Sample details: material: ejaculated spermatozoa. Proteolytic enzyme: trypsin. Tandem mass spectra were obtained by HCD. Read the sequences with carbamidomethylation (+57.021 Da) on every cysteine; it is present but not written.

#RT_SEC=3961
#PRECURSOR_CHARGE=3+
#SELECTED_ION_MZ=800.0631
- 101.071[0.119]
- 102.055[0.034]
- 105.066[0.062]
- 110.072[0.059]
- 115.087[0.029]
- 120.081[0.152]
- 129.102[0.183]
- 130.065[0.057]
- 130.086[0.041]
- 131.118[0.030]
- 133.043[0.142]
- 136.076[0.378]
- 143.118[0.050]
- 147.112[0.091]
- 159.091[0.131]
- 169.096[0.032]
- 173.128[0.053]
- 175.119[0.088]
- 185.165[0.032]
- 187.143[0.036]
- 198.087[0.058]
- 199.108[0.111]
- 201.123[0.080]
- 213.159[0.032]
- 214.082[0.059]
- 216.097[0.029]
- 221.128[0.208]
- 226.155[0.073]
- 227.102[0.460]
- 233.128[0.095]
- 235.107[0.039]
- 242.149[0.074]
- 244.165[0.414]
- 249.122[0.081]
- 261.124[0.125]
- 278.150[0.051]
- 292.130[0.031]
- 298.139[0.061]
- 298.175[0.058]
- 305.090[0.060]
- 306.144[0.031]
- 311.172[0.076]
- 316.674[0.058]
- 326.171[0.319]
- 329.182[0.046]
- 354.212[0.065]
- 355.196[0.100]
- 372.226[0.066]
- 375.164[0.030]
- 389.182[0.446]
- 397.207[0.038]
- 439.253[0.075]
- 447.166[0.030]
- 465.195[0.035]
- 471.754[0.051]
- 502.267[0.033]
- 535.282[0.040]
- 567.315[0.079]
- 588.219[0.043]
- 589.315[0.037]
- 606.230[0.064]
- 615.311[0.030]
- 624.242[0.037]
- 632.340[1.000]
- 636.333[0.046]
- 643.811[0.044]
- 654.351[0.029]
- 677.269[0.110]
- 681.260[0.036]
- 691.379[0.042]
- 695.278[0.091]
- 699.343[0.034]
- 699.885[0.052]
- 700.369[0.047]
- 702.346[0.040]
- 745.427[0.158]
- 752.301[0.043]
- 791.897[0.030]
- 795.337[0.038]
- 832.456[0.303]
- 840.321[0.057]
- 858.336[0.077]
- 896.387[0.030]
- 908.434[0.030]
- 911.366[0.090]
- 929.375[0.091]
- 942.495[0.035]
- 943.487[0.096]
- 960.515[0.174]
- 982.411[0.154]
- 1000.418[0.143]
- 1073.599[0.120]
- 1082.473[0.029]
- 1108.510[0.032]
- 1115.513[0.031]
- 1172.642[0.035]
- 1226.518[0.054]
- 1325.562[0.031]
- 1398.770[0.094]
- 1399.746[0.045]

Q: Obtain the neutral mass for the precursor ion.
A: From (m/z − 1.00728) × 3 we get 2397.167 Da.

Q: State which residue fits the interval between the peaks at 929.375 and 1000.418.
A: The gap amounts to 71.043; the matching residue is alanine (A) at residue mass 71.037.

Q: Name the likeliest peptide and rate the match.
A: TFCGSAAYAAPEVLQSIPYQPK [99%]

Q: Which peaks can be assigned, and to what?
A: 147.112 y1 | 244.165 y2 | 372.226 y3 | 535.282 y4 | 632.340 y5 | 316.674 y5 2+ | 745.427 y6 | 832.456 y7 | 960.515 y8 | 1073.599 y9 | 1398.770 y12 | 699.885 y12 2+ | 249.122 b2 | 624.242 b6 | 695.278 b7 | 858.336 b8 | 929.375 b9 | 1000.418 b10 | 1226.518 b12 | 1325.562 b13 | 129.102 y1-H2O | 130.086 y1-NH3 | 226.155 y2-H2O | 354.212 y3-H2O | 355.196 y3-NH3 | 615.311 y5-NH3 | 942.495 y8-H2O | 943.487 y8-NH3 | 471.754 y8-H2O 2+ | 691.379 y12-NH3 2+ | 606.230 b6-H2O | 677.269 b7-H2O | 840.321 b8-H2O | 911.366 b9-H2O | 982.411 b10-H2O | 221.128 a2 | 169.096 internal-AP | 173.128 internal-SI-CO | 185.165 internal-VL-CO | 198.087 internal-QS-H2O | 199.108 internal-PE-CO | 201.123 internal-SI | 213.159 internal-VL | 216.097 internal-QS | 227.102 internal-PE | 233.128 internal-PY-CO | 235.107 internal-AY | 242.149 internal-LQ | 261.124 internal-PY | 292.130 internal-YQ | 298.139 internal-APE | 298.175 internal-SIP | 305.090 internal-CGS | 306.144 internal-AAY | 311.172 internal-LQS-H2O | 326.171 internal-PEV | 329.182 internal-LQS | 389.182 internal-PYQ | 397.207 internal-APEV | 439.253 internal-PEVL | 502.267 internal-IPYQ | 567.315 internal-PEVLQ | 101.071 Q immonium | 102.055 E immonium | 120.081 F immonium | 133.043 C(cam) immonium | 136.076 Y immonium

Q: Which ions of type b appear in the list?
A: b2, b6, b7, b8, b9, b10, b12 and b13.